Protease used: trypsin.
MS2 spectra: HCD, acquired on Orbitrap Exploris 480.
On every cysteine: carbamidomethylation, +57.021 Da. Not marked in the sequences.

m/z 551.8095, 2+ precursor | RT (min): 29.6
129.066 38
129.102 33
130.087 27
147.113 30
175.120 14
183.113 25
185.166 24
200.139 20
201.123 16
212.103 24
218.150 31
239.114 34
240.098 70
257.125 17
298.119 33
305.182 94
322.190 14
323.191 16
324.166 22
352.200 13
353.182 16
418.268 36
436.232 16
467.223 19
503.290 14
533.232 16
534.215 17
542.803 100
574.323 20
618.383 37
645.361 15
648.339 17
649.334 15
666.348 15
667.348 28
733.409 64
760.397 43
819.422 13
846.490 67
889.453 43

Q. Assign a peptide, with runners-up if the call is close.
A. QQLDSIISAK - 0.99

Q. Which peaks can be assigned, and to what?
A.
m/z 542.803: p-H2O^2+
m/z 305.182: y3
m/z 240.098: b2-NH3
m/z 846.490: y8
m/z 733.409: y7
m/z 618.383: y6
m/z 418.268: y4
m/z 239.114: b2-H2O
m/z 129.102: y1-H2O
m/z 218.150: y2
m/z 147.113: y1
m/z 667.348: b6-H2O
m/z 130.087: y1-NH3
m/z 200.139: y2-H2O
m/z 467.223: b4-H2O
m/z 257.125: b2
m/z 353.182: b3-NH3
m/z 201.123: y2-NH3
m/z 352.200: b3-H2O

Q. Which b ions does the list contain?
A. b2.

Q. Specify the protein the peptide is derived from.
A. Inner membrane lipoprotein DcrB (dcrB, P0AEE1, Escherichia coli), residues 130 to 139.

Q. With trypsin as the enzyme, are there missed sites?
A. No site was missed.